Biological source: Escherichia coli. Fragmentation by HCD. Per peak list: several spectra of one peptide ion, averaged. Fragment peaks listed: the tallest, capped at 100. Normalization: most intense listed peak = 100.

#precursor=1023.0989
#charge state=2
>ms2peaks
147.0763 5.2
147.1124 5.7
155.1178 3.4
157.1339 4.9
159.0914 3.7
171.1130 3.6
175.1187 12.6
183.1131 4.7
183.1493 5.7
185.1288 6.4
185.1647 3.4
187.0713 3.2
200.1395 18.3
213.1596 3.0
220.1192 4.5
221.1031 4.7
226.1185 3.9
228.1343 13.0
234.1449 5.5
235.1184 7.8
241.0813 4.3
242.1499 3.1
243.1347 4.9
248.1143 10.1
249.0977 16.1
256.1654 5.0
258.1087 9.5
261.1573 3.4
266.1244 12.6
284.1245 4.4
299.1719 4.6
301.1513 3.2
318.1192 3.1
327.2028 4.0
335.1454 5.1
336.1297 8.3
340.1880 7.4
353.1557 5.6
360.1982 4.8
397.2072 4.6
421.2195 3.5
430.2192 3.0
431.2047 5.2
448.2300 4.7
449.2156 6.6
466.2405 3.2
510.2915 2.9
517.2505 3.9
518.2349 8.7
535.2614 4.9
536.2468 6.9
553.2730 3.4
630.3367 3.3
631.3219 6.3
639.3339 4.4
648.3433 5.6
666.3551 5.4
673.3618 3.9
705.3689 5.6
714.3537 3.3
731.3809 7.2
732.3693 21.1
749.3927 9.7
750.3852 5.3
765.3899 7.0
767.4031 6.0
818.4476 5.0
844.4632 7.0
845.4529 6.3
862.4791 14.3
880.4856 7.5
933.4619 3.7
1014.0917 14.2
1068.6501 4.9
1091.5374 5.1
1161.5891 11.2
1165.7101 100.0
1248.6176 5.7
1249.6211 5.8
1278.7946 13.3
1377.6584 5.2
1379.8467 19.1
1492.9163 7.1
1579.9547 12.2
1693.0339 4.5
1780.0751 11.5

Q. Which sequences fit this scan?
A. QHSLSLTLPPLATIWLVR [confident]

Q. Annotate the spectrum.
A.
157.1339 int. LA-28
159.0914 immonium W
175.1187 y1
185.1288 int. LA
185.1647 int. LV-28
213.1596 int. LV
248.1143 b2-18
249.0977 b2-17
266.1244 b2
335.1454 b3-18
336.1297 b3-17
353.1557 b3
448.2300 b4-18
449.2156 b4-17
466.2405 b4
535.2614 b5-18
536.2468 b5-17
553.2730 b5
648.3433 b6-18
666.3551 b6
749.3927 b7-18
750.3852 b7-17
767.4031 b7
862.4791 b8-18
880.4856 b8
1014.0917 prec-18^2+
1068.6501 y9
1165.7101 y10
1278.7946 y11
1379.8467 y12
1492.9163 y13
1579.9547 y14
1693.0339 y15
1780.0751 y16

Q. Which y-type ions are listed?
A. y1, y9, y10, y11, y12, y13, y14, y15 and y16.

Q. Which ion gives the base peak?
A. The signal at m/z 1165.7101 is annotated y10: the last 10 residues (PPLATIWLVR), charge 1+.

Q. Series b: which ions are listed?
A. b2, b3, b4, b5, b6, b7 and b8.